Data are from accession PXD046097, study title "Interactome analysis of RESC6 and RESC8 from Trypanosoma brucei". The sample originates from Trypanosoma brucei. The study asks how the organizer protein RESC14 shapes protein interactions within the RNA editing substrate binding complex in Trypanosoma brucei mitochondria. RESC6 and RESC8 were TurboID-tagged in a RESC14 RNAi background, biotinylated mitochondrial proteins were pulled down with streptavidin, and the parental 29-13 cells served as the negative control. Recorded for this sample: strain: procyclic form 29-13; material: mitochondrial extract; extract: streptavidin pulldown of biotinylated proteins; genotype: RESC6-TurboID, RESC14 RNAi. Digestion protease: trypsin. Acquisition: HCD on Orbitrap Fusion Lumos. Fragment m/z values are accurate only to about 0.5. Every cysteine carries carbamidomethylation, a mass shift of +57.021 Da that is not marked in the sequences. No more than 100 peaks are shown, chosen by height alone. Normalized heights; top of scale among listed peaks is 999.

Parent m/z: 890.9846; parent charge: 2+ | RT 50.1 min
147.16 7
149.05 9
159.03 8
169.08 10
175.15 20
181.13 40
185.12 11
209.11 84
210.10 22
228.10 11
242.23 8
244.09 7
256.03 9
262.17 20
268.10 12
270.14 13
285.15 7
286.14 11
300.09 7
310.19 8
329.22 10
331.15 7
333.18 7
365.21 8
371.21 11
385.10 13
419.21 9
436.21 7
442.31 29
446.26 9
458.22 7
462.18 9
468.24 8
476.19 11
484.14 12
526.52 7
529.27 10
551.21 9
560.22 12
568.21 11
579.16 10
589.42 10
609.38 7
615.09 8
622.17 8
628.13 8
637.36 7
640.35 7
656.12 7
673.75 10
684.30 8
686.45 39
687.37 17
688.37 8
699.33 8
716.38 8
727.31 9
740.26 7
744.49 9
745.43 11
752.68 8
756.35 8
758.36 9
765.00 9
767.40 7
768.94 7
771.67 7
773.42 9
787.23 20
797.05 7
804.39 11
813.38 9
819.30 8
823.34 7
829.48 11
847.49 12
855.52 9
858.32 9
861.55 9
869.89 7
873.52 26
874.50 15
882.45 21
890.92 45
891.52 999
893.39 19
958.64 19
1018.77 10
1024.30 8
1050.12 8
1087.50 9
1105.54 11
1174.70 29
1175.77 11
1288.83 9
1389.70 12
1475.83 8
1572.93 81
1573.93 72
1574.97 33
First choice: HAPSTLSETLAQVAVTR
How sure: confident
Modifications: none
Formula: C76H129N23O26
Calculated mass: 1779.9479 Da
Precursor mass error: +3.8 ppm
Explained intensity: 18%
Bond coverage: 7 of 16
Taxon: Trypanosoma brucei
Precursor neutral mass: 1779.955 Da
Residues the ladder does not order: H1-A2, S4-L6, S7-E8, T9-L10, A11-V13, A14-T16
Annotated peaks: 175.15 (y1); 446.26 (y4); 744.49 (y7); 958.64 (y9); 1174.70 (y11); 1475.83 (y14); 1572.93 (y15); 209.11 (b2); 476.19 (b5-H2O); 589.42 (b6-H2O); 1389.70 (b14-NH3); 181.13 (a2); 365.21 (a4); 1175.77 (y11 M+1); 1573.93 (y15 M+1)